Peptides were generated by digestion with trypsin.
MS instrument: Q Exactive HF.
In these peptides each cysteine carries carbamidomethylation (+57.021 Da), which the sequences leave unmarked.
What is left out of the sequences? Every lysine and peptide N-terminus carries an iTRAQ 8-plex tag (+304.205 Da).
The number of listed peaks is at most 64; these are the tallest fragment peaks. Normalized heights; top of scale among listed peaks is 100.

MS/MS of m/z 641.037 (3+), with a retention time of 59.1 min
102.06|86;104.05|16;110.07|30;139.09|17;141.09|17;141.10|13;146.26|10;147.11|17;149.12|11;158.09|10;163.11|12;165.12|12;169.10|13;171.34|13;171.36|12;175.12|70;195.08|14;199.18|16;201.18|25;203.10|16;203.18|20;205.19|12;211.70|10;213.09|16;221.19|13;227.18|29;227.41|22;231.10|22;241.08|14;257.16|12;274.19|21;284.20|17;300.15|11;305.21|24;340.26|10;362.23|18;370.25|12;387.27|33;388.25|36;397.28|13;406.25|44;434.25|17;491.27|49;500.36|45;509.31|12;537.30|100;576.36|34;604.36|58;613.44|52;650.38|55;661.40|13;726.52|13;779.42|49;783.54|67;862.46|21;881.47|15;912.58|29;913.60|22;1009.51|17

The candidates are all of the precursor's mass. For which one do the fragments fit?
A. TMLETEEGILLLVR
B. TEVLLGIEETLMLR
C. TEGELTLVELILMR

TMLETEEGILLLVR, candidate A. The counts of b and y ions that match are 13 for A, 2 for B and 2 for C.

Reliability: very strong
Annotated peaks: imm E 102.06; imm M 104.05; y1-NH3+ 158.09; y1+ 175.12; int IL-CO 199.18; int ET-CO 203.10; int ET-H2O 213.09; int IL 227.18; int ET 231.10; y2-NH3+ 257.16; y2+ 274.19; int GIL 284.20; int EGI 300.15; tag ion 305.21; int ILL 340.26; y3-NH3+ 370.25; y3+ 387.27; int GILL 397.28; b1+ 406.25; y4+ 500.36; a2+ 509.31; b2+ 537.30; y5+ 613.44; b3+ 650.38; y6+ 726.52; b4+ 779.42; y7+ 783.54; b5-H2O+ 862.46; y8+ 912.58; b6+ 1009.51